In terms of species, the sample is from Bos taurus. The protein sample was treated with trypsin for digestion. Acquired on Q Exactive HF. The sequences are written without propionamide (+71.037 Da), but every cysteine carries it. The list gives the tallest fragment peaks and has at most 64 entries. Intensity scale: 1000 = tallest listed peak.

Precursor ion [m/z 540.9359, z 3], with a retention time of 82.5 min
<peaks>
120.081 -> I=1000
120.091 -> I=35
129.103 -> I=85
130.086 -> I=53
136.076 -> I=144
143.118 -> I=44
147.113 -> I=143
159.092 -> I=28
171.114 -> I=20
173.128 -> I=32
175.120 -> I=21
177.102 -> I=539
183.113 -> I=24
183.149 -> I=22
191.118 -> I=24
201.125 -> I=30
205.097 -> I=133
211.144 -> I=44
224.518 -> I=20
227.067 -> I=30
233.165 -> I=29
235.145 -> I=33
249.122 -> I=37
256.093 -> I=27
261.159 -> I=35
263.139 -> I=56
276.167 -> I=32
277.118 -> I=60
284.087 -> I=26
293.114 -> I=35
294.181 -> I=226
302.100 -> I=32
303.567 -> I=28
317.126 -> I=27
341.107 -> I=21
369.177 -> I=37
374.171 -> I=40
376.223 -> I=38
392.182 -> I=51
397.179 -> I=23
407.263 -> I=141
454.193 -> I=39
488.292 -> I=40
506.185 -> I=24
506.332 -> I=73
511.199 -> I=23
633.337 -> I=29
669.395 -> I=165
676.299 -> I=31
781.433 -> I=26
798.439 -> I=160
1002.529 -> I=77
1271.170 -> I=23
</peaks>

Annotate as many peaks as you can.
147.11 y1 +K, 294.18 y2 +F, 407.26 y3 +I, 506.33 y4 +V, 669.40 y5 +Y, 798.44 y6 +E, 1002.53 y8 +GF, 205.10 b2 +GF, 506.19 b5 +EDG, 676.30 b7 +LG, 129.10 y1-H2O, 130.09 y1-NH3, 177.10 a2, 143.12 internal GL-CO, 171.11 internal GL, 233.17 internal IF-CO, 235.15 internal YV-CO, 249.12 internal FE-CO, 261.16 internal IF, 263.14 internal YV, 277.12 internal FE, 284.09 internal EDG-H2O, 293.11 internal EY, 302.10 internal EDG, 374.17 internal EYV-H2O, 376.22 internal YVI, 392.18 internal EYV, 120.08 imm(F), 136.08 imm(Y)

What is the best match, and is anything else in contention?
GFEDGLGFEYVIFK (0.99)

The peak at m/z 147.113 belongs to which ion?
m/z 147.113 is labelled y1, which refers to the last residue (K), charge 1+.

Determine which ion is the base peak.
That's imm(F) at m/z 120.081, in other words the immonium ion of phenylalanine.

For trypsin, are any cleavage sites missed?
Zero missed sites.

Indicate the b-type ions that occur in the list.
b2, b5 and b7.